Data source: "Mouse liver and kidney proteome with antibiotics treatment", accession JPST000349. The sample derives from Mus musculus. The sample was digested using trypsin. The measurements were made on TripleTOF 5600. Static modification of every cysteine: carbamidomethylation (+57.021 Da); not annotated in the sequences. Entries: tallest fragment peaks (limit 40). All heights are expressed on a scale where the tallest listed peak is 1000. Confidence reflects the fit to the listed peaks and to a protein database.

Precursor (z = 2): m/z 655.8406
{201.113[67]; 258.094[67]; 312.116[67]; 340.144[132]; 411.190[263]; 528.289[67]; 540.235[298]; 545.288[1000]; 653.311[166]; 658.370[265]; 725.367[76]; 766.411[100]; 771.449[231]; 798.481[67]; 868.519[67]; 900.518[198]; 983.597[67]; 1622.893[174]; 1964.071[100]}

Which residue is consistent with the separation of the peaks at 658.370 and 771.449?
The difference is 113.079, which corresponds to leucine or isoleucine (L/I), residue mass 113.084.

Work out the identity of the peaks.
y4 (545.288); b5 (540.235); y5 (658.370); b4 (411.190); y6 (771.449); b6 (653.311); b3 (340.144); b7 (766.411)

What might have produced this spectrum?
(-17.03)-QVEAELLPCLR
Chance of being right: 99%